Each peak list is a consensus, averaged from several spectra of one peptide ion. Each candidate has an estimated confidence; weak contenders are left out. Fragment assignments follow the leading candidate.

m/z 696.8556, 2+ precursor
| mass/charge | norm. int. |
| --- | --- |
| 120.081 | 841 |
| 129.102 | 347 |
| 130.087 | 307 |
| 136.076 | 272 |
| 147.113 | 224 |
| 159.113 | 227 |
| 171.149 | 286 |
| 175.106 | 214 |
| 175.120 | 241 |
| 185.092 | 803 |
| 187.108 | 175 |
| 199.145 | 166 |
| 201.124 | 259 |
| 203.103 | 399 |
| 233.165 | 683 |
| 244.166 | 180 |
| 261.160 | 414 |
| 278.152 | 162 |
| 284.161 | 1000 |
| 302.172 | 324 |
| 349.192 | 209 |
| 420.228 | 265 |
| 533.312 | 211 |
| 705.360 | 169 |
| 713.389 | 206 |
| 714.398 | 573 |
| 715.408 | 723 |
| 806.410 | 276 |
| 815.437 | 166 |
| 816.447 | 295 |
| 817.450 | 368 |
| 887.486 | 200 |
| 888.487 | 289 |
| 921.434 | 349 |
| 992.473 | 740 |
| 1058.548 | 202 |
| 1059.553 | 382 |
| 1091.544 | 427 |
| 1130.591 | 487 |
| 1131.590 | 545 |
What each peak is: 147.113 y1 +K; 278.152 y2 +M; 349.192 y3 +A; 420.228 y4 +A; 533.312 y5 +I; 705.360 y7 +GD; 806.410 y8 +T; 921.434 y9 +D; 992.473 y10 +A; 1091.544 y11 +V; 203.103 b2 +TT; 302.172 b3 +V; 129.102 y1-H2O; 130.087 y1-NH3; 185.092 b2-H2O; 284.161 b3-H2O; 175.106 a2; 171.149 internal VV-CO; 199.145 internal VV; 201.124 internal TV
Ranking:
- TTVVADTGDIAAMK (0.99)
Calculated monoisotopic mass: 1391.6966 Da
Intensity explained: 49%
Cleavages seen: 11 of 13
From protein: Transaldolase B (talB, P0A870)
Order not shown by the fragments: G8-D9

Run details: The sample was obtained from Escherichia coli. Tandem mass spectra were obtained by HCD.